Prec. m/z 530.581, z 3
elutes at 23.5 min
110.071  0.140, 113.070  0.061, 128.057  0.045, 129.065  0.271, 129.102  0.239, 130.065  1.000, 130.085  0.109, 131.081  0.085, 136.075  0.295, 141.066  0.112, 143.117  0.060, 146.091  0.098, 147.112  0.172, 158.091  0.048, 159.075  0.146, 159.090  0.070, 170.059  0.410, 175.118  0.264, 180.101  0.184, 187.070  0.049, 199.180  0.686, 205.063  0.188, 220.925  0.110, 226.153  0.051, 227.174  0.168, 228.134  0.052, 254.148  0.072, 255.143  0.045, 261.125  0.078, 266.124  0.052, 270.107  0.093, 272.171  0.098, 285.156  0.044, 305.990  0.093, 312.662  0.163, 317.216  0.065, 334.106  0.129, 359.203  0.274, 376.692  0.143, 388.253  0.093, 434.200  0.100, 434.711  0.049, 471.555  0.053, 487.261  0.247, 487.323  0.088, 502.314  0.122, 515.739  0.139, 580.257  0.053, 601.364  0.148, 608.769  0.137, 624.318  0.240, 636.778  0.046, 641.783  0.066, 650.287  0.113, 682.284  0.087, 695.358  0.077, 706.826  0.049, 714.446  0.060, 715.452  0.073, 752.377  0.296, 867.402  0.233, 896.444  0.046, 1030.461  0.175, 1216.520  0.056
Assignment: IIM(ox)GEYDGAHQSPR
Reliability: 0.99
Other possibilities: none
PTMs: oxidation on M3
Molecular formula: C67H104N20O23S
Calculated monoisotopic mass: 1588.7304 Da
What each peak is:
  110.071 immonium H
  129.065 int(GA)
  136.075 immonium Y
  158.091 y(1)-NH3
  159.075 int(GE-CO)
  175.118 y(1)
  187.070 int(GE)
  199.180 a(2)
  205.063 int(M(ox)G)
  227.174 b(2)
  255.143 y(2)-NH3
  261.125 int(IM(ox))
  266.124 int(HQ)
  272.171 y(2)
  312.662 y(5)(2+)
  334.106 int(M(ox)GE)
  359.203 y(3)
  376.692 y(7)(2+)
  434.200 y(8)(2+)
  487.261 y(4)
  515.739 y(9)(2+)
  580.257 y(10)(2+)
  608.769 y(11)(2+)
  624.318 y(5)
  650.287 y(12)-CH4SO(2+)
  682.284 y(12)(2+)
  695.358 y(6)
  752.377 y(7)
  867.402 y(8)
  1030.461 y(9)
  1216.520 y(11)

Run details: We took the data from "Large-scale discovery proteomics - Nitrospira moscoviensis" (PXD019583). The sample originates from Nitrospira moscoviensis. The sample: run type: fraction series; strain: M-1; genome: NZ_CP011801.1; material: cells; medium: NOB mineral salts medium with nitrite; setting: membrane bioreactor, steady state; extract: soluble protein fraction, high pH reversed-phase fractionated; fraction: high pH fraction 3. The proteins underwent trypsin digestion. The instrument was Q Exactive.